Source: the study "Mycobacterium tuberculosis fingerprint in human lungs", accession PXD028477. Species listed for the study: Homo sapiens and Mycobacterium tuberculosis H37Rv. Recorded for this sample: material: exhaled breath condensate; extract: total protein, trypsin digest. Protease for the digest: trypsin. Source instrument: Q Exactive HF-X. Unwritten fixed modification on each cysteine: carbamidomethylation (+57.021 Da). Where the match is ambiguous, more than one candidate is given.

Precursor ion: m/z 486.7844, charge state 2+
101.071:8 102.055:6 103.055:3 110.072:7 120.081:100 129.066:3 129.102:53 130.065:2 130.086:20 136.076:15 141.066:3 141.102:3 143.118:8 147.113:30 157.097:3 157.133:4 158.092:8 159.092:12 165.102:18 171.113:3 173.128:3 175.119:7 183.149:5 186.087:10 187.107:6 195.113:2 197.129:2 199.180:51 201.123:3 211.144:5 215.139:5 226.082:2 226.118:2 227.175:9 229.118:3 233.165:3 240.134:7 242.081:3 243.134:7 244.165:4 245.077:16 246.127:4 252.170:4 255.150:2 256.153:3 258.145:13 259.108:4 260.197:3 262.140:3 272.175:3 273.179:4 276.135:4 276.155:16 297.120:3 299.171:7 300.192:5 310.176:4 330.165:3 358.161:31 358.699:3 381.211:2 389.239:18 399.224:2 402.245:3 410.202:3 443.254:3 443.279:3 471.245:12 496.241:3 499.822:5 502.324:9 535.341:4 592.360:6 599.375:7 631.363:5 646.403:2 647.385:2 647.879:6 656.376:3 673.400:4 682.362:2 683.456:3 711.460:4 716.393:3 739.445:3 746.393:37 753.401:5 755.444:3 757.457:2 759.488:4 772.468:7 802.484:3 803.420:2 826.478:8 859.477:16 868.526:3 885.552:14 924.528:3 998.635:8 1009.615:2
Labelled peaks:
* 129.102 = y1-H2O
* 199.180 = a2
* 746.393 = y6
* 358.161 = IDE internal
* 147.113 = y1
* 130.086 = y1-NH3
* 389.239 = y3
* 276.155 = y2
* 859.477 = y7
* 258.145 = y2-H2O
* 471.245 = b4
* 227.175 = b2
* 502.324 = y4
* 102.055 = imm. E
* 631.363 = y5
Ranking:
- IIDEIIEK | 0.99
PTMs: none
Formula: C44H77N9O15
Mass error: +0.3 ppm
Bond coverage: 7 of 7
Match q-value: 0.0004
From protein: Apolipoprotein B-100 (APOB, P04114)
Taxon: Homo sapiens
Neutral mass: 971.554 Da
Cleavage: one end was not made by the enzyme